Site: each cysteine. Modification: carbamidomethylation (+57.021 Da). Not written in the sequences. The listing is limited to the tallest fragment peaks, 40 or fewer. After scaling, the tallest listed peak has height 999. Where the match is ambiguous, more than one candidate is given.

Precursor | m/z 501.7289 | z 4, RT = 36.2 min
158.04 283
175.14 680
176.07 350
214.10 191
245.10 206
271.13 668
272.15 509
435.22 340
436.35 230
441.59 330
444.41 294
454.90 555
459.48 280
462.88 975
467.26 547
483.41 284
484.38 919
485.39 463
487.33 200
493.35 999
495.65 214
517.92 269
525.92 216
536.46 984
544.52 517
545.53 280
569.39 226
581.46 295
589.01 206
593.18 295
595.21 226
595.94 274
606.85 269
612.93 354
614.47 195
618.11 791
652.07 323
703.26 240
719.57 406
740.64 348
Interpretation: FPYYMNTYGM(ox)HTIHGR
Confidence in the match: 0.60
Other possibilities: FPYYM(ox)NTYGMHTIHGR (prob. 0.25)
The site of the modification is ambiguous.
Neutral mass: 2002.886 Da
Peak labels, assuming the first:
| m/z | ion |
|---|---|
| 175.14 | y1 |
| 462.88 | y8++ |
| 544.52 | y9++ |
| 595.21 | y10++ |
| 652.07 | y11++ |
| 435.22 | y11+++ |
| 245.10 | b2 |
| 569.39 | b9++ |
| 158.04 | y1-NH3 |
| 214.10 | y2-H2O |

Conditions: Taxonomy: Cutibacterium granulosum DSM 20700. The digesting enzyme was trypsin. Instrument: Orbitrap Fusion Lumos; fragmentation: CID. Fragment tolerance: 0.5 m/z.